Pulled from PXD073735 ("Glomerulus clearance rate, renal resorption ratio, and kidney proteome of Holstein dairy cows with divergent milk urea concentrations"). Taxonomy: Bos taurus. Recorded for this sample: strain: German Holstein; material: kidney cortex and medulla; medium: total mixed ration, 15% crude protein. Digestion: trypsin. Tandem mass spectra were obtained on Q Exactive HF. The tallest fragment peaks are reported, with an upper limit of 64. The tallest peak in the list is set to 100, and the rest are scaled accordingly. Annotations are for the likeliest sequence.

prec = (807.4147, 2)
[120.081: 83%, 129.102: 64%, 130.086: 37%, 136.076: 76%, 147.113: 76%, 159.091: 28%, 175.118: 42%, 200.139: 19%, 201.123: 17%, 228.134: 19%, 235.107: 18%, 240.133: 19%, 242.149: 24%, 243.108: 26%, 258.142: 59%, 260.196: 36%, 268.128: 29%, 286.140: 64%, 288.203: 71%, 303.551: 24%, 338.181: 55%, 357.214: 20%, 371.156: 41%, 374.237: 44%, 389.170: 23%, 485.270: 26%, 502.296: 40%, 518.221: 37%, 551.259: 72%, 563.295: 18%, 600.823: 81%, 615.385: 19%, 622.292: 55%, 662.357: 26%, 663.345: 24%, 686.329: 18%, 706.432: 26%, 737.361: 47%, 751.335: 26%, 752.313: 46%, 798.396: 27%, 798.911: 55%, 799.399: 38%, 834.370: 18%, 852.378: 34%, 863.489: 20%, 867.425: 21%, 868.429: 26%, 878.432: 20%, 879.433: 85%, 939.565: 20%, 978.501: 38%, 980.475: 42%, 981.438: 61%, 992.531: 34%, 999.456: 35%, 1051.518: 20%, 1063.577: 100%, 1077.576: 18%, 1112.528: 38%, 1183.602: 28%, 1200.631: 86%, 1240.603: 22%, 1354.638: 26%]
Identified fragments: {"120.081": "imm. F", "129.102": "y1-H2O+", "130.086": "y1-NH3+", "147.113": "y1+", "200.139": "internal NL-CO", "201.123": "internal SL", "228.134": "internal NL", "242.149": "internal LQ", "243.108": "internal QN", "258.142": "a3+", "260.196": "y2+", "268.128": "b3-H2O+", "286.140": "b3+", "357.214": "y3-NH3+", "374.237": "y3+", "485.270": "y4-NH3+", "502.296": "y4+", "551.259": "b5+", "600.823": "y10++", "615.385": "y5+", "622.292": "b6+", "751.335": "b7+", "798.911": "prec-NH3++", "834.370": "b8-H2O+", "852.378": "b8+", "863.489": "y7+", "981.438": "b9-H2O+", "992.531": "y8+", "999.456": "b9+", "1063.577": "y9+", "1112.528": "b10+", "1183.602": "y10-NH3+", "1200.631": "y10+", "1240.603": "b11+", "1354.638": "b12+"}
Rank 1: [Formyl]-GSLQHAETFLQNLK
Probability: 70%
Precursor neutral mass: 1612.815 Da